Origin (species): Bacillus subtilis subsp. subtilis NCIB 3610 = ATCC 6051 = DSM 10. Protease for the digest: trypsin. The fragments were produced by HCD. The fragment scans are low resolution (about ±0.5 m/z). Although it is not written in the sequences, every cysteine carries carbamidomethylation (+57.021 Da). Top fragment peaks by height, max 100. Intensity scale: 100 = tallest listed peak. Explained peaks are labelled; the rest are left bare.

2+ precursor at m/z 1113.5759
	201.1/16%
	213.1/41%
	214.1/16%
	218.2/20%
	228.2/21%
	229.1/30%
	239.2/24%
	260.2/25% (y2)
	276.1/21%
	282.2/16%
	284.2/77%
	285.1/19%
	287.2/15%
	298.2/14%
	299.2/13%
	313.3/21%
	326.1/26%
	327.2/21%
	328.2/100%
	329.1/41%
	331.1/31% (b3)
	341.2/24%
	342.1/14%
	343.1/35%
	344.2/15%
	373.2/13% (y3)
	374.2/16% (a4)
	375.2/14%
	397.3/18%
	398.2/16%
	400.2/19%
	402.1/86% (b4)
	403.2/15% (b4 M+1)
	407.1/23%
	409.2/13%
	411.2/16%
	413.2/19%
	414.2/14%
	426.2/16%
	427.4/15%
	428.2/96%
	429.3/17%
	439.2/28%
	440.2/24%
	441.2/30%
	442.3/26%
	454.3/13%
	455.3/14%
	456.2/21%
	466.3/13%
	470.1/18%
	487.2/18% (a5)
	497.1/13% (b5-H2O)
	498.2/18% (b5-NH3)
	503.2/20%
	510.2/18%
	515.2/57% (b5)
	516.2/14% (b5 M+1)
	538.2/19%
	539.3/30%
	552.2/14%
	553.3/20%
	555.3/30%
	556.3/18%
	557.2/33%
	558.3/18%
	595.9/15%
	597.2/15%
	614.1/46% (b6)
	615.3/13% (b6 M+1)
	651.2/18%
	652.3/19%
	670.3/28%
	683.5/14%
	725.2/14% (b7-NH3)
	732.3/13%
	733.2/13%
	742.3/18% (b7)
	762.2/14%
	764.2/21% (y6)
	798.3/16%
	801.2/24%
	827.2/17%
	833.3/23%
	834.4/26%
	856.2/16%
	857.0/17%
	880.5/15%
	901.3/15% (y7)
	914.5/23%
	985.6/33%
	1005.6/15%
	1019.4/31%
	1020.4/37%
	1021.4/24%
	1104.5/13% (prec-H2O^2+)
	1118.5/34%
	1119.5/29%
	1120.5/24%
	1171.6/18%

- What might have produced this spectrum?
  1. DTNALVQIAGNVEHDFELLK | 0.99

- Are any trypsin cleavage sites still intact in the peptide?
  Zero missed sites.

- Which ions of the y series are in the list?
  y2, y3, y6 and y7.

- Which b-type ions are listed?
  b3, b4, b5, b6 and b7.